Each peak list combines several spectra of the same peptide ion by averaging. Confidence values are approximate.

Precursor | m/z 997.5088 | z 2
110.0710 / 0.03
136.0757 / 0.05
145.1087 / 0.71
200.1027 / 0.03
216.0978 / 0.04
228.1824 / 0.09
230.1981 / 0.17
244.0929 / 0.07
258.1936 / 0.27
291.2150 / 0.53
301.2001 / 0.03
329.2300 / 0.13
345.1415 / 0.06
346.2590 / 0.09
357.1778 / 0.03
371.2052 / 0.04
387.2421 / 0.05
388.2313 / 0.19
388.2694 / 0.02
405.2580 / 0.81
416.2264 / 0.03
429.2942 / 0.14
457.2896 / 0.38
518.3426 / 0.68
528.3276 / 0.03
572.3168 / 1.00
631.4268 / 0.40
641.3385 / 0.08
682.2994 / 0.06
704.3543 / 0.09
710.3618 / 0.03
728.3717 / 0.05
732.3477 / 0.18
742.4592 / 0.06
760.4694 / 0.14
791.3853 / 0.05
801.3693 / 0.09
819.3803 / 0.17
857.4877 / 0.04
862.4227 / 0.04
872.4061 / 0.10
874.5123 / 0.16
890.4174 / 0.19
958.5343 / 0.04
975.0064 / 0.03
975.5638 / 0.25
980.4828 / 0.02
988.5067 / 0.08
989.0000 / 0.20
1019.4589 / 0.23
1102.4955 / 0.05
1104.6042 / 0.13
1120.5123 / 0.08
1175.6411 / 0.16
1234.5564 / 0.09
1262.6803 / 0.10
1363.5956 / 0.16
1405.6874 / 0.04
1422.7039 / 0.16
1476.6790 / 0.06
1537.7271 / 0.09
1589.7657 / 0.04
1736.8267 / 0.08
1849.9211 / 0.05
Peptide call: [iTRAQ4plex]-IAQDC[Carbamidomethyl]SAETNELLNK[iTRAQ4plex]
Certainty: 0.99
Elemental formula: C77[13C]6H140N22[15N]2O30S | Theoretical neutral mass: 1993.0030 Da | Matched intensity: 92%
Ion assignments: intact tag = 145.11; internal-AQ = 200.10; internal-TN = 216.10; a_1 = 230.20; internal-QD = 244.09; b_1 = 258.19; y_1 = 291.22; b_2 = 329.23; internal-ETN = 345.14; internal-NEL = 357.18; y_2-H2O = 387.24; y_2-NH3 = 388.23; y_2 = 405.26; a_3 = 429.29; b_3 = 457.29; y_3 = 518.34; b_4 = 572.32; y_4 = 631.43; a_5 = 704.35; b_5 = 732.35; y_5-H2O = 742.46; y_5 = 760.47; a_6 = 791.39; b_6-H2O = 801.37; b_6 = 819.38; y_6-NH3 = 857.49; a_7 = 862.42; b_7-H2O = 872.41; y_6 = 874.51; b_7 = 890.42; y_7-NH3 = 958.53; y_7 = 975.56; parent-H2O^2 = 988.51; parent-NH3^2 = 989.00; b_8 = 1019.46; b_9-H2O = 1102.50; y_8 = 1104.60; b_9 = 1120.51; y_9 = 1175.64; b_10 = 1234.56; y_10 = 1262.68; b_11 = 1363.60; y_11-NH3 = 1405.69; y_11 = 1422.70; b_12 = 1476.68; y_12 = 1537.73; b_13 = 1589.77; y_14 = 1736.83

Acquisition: Organism: Plasmodium falciparum. MS/MS fragmentation: HCD.